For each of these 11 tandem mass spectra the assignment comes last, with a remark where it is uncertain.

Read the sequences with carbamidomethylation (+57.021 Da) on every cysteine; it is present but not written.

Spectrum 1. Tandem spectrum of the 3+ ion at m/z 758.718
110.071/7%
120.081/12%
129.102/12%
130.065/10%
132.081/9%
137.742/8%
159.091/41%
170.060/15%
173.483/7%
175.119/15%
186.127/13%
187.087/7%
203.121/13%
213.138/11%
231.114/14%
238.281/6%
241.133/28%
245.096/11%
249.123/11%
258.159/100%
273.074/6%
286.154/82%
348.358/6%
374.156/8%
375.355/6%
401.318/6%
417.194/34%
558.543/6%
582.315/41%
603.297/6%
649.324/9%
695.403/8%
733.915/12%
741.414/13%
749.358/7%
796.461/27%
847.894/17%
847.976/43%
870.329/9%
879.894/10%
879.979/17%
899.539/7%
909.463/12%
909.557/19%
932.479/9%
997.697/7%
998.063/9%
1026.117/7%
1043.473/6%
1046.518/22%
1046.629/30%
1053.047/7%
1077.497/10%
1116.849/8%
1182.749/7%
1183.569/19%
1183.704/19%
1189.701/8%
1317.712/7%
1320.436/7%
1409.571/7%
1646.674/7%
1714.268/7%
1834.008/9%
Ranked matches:
#1 WVMVPM[+15.9949]MSLHHLTIPYFR - 35%
#2 WVMVPMM[+15.9949]SLHHLTIPYFR - 25%
The doubt is over which residue is modified.
Fragment annotation, taking the likeliest candidate: [(175.119, "y1"), (582.315, "y4"), (286.154, "b2"), (417.194, "b3"), (258.159, "a2"), (110.071, "H immonium"), (120.081, "F immonium"), (159.091, "W immonium")]

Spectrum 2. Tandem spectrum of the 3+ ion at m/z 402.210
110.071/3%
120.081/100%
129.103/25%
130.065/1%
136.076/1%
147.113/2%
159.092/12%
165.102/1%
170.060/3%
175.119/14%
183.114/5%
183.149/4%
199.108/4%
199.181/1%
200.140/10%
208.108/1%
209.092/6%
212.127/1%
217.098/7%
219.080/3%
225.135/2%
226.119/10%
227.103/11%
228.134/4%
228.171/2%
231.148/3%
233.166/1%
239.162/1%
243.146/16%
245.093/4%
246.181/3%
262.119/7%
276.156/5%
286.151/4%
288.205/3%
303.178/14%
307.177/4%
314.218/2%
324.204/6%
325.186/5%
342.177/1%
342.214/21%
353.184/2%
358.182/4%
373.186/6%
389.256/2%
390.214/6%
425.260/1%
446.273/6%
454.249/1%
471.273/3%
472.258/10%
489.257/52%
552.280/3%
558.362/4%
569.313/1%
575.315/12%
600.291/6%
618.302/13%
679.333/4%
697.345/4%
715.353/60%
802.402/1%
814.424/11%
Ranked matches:
#1 FNKVPEWQR with an M+1 precursor - 90%
Molecular formula: C56H82N16O14
Fragment annotation: [(175.119, "y1"), (303.178, "y2"), (489.257, "y3"), (618.302, "y4"), (715.353, "y5"), (358.182, "y5²⁺"), (814.424, "y6"), (262.119, "b2"), (390.214, "b3"), (286.151, "y2-NH3"), (600.291, "y4-H2O"), (697.345, "y5-H2O"), (245.093, "b2-NH3"), (373.186, "b3-NH3"), (471.273, "b4-H2O"), (472.258, "b4-NH3"), (569.313, "b5-NH3"), (199.108, "int(PE-CO)"), (209.092, "int(PE-H2O)"), (227.103, "int(PE)"), (228.171, "int(KV)"), (243.146, "int(NK)"), (342.214, "int(NKV)"), (120.081, "F immonium"), (159.092, "W immonium")]

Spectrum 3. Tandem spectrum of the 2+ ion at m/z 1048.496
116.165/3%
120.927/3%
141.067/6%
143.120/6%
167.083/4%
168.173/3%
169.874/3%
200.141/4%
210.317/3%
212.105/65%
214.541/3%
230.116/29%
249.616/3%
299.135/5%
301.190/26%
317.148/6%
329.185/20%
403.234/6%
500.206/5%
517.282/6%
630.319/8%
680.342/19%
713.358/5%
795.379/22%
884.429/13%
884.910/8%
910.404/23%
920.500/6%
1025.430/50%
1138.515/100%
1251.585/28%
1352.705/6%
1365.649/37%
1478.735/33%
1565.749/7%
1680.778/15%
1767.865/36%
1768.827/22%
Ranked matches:
#1 GTAVSN[+0.9840]SLNILDDDYNGQAK - 99%
Molecular formula: C87H138N24O36
Fragment annotation: [(403.234, "y4"), (517.282, "y5"), (680.342, "y6"), (795.379, "y7"), (910.404, "y8"), (1025.430, "y9"), (1138.515, "y10"), (1251.585, "y11"), (1365.649, "y12"), (1478.735, "y13"), (1565.749, "y14"), (1680.778, "y15"), (884.429, "y16²⁺"), (230.116, "b3"), (329.185, "b4"), (200.141, "y2-H2O"), (141.067, "b2-H2O"), (212.105, "b3-H2O"), (713.358, "b8-H2O"), (301.190, "a4")]

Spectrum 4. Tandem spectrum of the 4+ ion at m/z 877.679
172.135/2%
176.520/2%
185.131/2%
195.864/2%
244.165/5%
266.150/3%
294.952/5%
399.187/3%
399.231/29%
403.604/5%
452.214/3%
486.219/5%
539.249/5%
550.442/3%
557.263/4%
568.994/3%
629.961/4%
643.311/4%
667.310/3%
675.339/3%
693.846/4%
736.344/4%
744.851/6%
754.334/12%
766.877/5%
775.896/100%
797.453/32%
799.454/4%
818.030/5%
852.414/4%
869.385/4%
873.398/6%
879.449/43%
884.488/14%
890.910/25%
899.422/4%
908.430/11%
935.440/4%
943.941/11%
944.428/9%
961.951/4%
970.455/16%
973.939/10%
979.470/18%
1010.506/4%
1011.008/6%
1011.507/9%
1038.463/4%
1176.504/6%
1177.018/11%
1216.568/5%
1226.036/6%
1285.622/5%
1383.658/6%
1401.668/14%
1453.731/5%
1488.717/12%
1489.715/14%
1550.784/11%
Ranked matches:
#1 TSSVVEEHFQASVSPTEAAPPATGDQSPGLGTQPK - 90%
Molecular formula: C150H235N41O56
Fragment annotation: [(244.165, "y2"), (797.453, "y8"), (399.231, "y8²⁺"), (884.488, "y9"), (1285.622, "y13"), (1453.731, "y15"), (1550.784, "y16"), (775.896, "y16²⁺"), (1010.506, "y21²⁺"), (852.414, "y34⁴⁺"), (1401.668, "b13"), (1488.717, "b14"), (744.851, "b14²⁺"), (908.430, "b17²⁺"), (943.941, "b18²⁺"), (979.470, "b19²⁺"), (1489.715, "b30²⁺"), (766.877, "y16-H2O²⁺"), (1383.658, "b13-H2O"), (736.344, "b14-NH3²⁺"), (899.422, "b17-H2O²⁺"), (935.440, "b18-NH3²⁺"), (970.455, "b19-H2O²⁺"), (266.150, "int(APP)"), (399.187, "int(PTEA)"), (539.249, "int(PPATGD)"), (1011.008, "y21²⁺+i"), (1011.507, "y21²⁺+2i")]

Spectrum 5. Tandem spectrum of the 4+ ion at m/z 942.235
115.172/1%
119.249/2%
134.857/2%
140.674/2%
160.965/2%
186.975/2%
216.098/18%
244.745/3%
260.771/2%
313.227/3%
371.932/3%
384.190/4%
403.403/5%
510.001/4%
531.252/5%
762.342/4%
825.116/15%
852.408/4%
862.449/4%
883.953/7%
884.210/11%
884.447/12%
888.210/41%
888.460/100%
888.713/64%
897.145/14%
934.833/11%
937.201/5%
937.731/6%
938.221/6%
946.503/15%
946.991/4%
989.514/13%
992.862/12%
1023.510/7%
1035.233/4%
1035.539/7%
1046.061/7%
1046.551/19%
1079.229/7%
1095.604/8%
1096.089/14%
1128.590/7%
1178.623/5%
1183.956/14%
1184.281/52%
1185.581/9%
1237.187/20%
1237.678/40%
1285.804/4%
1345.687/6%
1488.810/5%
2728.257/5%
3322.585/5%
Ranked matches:
#1 SQPAFMQSSLSQPSVVLSGTAIHNFPTVQHQELAK with an M+1 precursor - 60%
Fragment annotation: [(989.514, "y18²⁺"), (1046.061, "y19²⁺"), (1095.604, "y20²⁺"), (1237.187, "y23²⁺"), (825.116, "y23³⁺"), (1035.233, "y29³⁺"), (1183.956, "y33³⁺"), (888.210, "y33⁴⁺"), (216.098, "b2"), (384.190, "b4"), (531.252, "b5"), (313.227, "y3-H2O"), (1035.539, "y9-H2O"), (937.731, "p-NH3⁴⁺"), (888.460, "y33⁴⁺+i"), (888.713, "y33⁴⁺+2i"), (1184.281, "y33³⁺+i"), (1237.678, "y23²⁺+i")]

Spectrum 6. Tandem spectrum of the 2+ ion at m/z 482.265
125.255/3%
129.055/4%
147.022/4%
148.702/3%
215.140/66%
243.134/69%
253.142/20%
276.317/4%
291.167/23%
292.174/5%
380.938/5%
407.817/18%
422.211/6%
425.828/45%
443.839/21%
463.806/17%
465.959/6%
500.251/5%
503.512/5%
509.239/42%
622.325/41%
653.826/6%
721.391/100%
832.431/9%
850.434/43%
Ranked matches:
#1 IQ[+0.9840]VLSMSGK - 99%
Molecular formula: C41H74N10O14S
Fragment annotation: [(291.167, "y3"), (422.211, "y4"), (509.239, "y5"), (622.325, "y6"), (721.391, "y7"), (850.434, "y8"), (243.134, "b2"), (832.431, "y8-H2O"), (215.140, "a2")]

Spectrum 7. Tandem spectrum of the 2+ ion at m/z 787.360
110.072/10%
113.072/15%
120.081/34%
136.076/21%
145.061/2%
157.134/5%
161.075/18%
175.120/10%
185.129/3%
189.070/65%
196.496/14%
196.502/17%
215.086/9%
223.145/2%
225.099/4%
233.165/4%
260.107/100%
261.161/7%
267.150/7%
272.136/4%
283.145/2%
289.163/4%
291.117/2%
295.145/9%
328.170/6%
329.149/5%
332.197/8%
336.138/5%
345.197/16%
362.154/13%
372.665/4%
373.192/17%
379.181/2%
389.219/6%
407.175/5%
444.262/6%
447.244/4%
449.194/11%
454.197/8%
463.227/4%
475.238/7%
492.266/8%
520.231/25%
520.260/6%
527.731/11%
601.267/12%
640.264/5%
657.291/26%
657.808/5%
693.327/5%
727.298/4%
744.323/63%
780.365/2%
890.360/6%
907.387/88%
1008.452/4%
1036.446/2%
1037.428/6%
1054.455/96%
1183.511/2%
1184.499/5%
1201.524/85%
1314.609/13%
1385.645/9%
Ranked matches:
#1 GMALFFYSHACNR - 99%
Molecular formula: C70H100N20O18S2
Fragment annotation: [(175.120, "y1"), (289.163, "y2"), (449.194, "y3"), (520.231, "y4"), (657.291, "y5"), (744.323, "y6"), (372.665, "y6²⁺"), (907.387, "y7"), (454.197, "y7²⁺"), (1054.455, "y8"), (527.731, "y8²⁺"), (1201.524, "y9"), (601.267, "y9²⁺"), (1314.609, "y10"), (657.808, "y10²⁺"), (1385.645, "y11"), (693.327, "y11²⁺"), (189.070, "b2"), (260.107, "b3"), (373.192, "b4"), (520.260, "b5"), (272.136, "y2-NH3"), (640.264, "y5-NH3"), (727.298, "y6-NH3"), (890.360, "y7-NH3"), (1036.446, "y8-H2O"), (1037.428, "y8-NH3"), (1183.511, "y9-H2O"), (1184.499, "y9-NH3"), (161.075, "a2"), (345.197, "a4"), (492.266, "a5"), (157.134, "int(AL-CO)"), (185.129, "int(AL)"), (225.099, "int(SH)"), (233.165, "int(LF-CO)"), (261.161, "int(LF)"), (267.150, "int(FF-CO)"), (295.145, "int(FF)"), (332.197, "int(ALF)"), (110.072, "H immonium"), (120.081, "F immonium"), (136.076, "Y immonium")]

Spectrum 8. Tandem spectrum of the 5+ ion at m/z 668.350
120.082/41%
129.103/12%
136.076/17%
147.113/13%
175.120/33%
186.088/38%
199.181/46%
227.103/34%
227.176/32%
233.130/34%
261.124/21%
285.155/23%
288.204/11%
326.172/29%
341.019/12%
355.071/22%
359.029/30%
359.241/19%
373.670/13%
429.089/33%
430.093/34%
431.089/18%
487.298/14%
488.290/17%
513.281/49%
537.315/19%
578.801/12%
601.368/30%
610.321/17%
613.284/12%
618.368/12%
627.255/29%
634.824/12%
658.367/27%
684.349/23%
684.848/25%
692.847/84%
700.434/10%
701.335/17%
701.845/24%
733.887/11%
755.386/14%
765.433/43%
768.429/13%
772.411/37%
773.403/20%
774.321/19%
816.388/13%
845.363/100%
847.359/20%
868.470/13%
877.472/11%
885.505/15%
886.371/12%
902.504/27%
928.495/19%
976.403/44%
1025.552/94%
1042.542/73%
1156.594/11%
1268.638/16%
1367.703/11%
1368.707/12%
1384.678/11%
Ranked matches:
#1 LLEYMAHIAPEVVGQ[+0.9840]VAIPMTGMINGNQAIR - 80%
#2 LLEYMAHIAPEVVGQVAIPMTGMINGNQAIR with an M+1 precursor - 10%
Deamidation and a 13C precursor both add about 1 Da.
Fragment annotation, taking the likeliest candidate: [(175.120, "y1"), (288.204, "y2"), (359.241, "y3"), (487.298, "y4"), (658.367, "y6"), (772.411, "y7"), (885.505, "y8"), (701.845, "y13²⁺"), (227.176, "b2"), (1042.542, "b9"), (1268.638, "b11"), (634.824, "b11²⁺"), (1367.703, "b12"), (684.349, "b12²⁺"), (733.887, "b13²⁺"), (755.386, "y7-NH3"), (868.470, "y8-NH3"), (1156.594, "y11-H2O"), (578.801, "y11-H2O²⁺"), (1384.678, "y13-H2O"), (692.847, "y13-H2O²⁺"), (199.181, "a2"), (285.155, "int(ING)"), (326.172, "int(PEV)"), (136.076, "Y immonium"), (684.848, "b12²⁺+i"), (1368.707, "b12+i")]

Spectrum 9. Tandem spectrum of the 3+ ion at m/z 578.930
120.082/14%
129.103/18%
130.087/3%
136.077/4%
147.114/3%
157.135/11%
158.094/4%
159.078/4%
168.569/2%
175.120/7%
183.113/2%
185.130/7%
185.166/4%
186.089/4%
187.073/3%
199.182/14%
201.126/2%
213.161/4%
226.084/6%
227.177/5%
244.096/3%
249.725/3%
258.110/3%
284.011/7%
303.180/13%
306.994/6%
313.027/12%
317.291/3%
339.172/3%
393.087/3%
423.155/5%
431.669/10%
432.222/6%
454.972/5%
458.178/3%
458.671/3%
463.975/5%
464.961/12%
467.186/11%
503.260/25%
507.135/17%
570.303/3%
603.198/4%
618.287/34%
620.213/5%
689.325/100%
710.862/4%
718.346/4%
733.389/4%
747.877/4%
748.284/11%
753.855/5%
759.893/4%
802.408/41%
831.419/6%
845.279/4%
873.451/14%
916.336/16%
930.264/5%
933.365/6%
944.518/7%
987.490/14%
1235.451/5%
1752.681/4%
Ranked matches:
#1 [+43.0058]-Q[+0.9840]CADLETAIADAEQR - 98%
Molecular formula: C68H111N21O30S
Fragment annotation: [(175.120, "y1"), (303.180, "y2"), (432.222, "y3"), (503.260, "y4"), (618.287, "y5"), (689.325, "y6"), (802.408, "y7"), (873.451, "y8"), (933.365, "b8"), (158.094, "y1-NH3"), (916.336, "b8-NH3"), (157.135, "int(AI-CO)"), (159.078, "int(AD-CO)"), (185.130, "int(AI)"), (187.073, "int(AD)"), (258.110, "int(EQ)")]

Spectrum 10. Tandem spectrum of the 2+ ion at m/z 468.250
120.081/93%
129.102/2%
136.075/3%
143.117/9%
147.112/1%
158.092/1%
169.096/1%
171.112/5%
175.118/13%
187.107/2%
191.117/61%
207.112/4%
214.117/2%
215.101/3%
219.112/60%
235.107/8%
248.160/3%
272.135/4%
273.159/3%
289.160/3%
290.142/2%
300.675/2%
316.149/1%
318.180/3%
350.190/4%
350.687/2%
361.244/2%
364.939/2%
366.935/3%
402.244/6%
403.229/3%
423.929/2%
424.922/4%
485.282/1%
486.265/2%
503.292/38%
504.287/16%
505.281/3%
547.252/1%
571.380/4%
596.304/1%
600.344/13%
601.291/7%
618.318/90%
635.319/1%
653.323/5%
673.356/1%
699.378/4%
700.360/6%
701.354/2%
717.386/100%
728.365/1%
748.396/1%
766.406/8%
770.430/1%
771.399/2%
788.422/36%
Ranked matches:
#1 FAVN[+0.9840]TINR - 99%
Molecular formula: C41H66N12O13
Fragment annotation: [(175.118, "y1"), (289.160, "y2"), (402.244, "y3"), (503.292, "y4"), (618.318, "y5"), (717.386, "y6"), (788.422, "y7"), (219.112, "b2"), (318.180, "b3"), (158.092, "y1-NH3"), (272.135, "y2-NH3"), (485.282, "y4-H2O"), (486.265, "y4-NH3"), (601.291, "y5-NH3"), (699.378, "y6-H2O"), (700.360, "y6-NH3"), (350.190, "y6-H2O²⁺"), (350.687, "y6-NH3²⁺"), (771.399, "y7-NH3"), (191.117, "a2"), (143.117, "int(AV-CO)"), (171.112, "int(AV)"), (187.107, "int(VN[+0.9840]-CO)"), (215.101, "int(VN[+0.9840])"), (316.149, "int(VN[+0.9840]T)"), (120.081, "F immonium")]

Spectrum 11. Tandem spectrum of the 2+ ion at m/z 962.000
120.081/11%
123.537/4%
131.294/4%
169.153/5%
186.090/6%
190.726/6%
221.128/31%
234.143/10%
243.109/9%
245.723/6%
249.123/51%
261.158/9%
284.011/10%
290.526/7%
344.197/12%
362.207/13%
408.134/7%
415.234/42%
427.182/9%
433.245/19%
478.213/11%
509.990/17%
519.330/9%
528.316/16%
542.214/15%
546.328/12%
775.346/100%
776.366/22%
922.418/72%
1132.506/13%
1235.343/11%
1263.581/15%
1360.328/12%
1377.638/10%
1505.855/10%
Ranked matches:
#1 TFLALINQVFPAEEDSK with an M+1 precursor - 90%
Molecular formula: C88H136N20O28
Fragment annotation: [(234.143, "y2"), (478.213, "y4"), (775.346, "y7"), (922.418, "y8"), (1263.581, "y11"), (249.123, "b2"), (362.207, "b3"), (433.245, "b4"), (546.328, "b5"), (1132.506, "y10-NH3"), (344.197, "b3-H2O"), (415.234, "b4-H2O"), (528.316, "b5-H2O"), (221.128, "a2"), (243.109, "int(NQ)"), (261.158, "int(FL)"), (427.182, "int(PAEE)"), (120.081, "F immonium")]

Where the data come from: The sample under study is from Homo sapiens. The proteins were cleaved with trypsin. The spectra were recorded with HCD fragmentation.